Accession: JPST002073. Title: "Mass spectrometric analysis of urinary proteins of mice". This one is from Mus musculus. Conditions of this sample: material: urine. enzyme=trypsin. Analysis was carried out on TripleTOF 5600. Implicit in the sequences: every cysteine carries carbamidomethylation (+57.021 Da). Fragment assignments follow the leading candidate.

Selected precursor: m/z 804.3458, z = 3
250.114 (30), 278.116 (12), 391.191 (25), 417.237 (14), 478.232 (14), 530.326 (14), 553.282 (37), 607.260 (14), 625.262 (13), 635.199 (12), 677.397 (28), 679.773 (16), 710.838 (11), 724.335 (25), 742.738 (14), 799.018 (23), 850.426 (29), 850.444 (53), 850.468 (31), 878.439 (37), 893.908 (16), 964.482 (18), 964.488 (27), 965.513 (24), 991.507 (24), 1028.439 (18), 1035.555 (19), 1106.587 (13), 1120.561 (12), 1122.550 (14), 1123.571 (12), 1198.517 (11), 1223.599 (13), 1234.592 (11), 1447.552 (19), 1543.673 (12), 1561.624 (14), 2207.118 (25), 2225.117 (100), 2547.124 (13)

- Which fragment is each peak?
  - a2, 250.114
- b2, 278.116
- b3, 391.191
- b4, 478.232
- y4, 553.282
- b5-H2O, 607.260
- b5, 625.262
- b6, 724.335
- y7, 850.444
- y16 2+, 893.908
- y8, 964.488
- y10, 1122.550
- y11, 1223.599
- b13, 1447.552
- y13, 1543.673
- b14, 1561.624

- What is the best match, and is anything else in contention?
  NYLSM[Oxidation]VGSCCTSANPTVCFVK
Probability: 99%

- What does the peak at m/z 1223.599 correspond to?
  m/z 1223.599, ion y11, the last 11 residues (TSANPTVCFVK), charge 1+.

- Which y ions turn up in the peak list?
  y4, y7, y8, y10, y11, y13 and y16.

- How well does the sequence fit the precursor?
  From the calculated m/z, 804.3548, an error of -11.2 ppm follows.

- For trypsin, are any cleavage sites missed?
  Missed cleavages: none.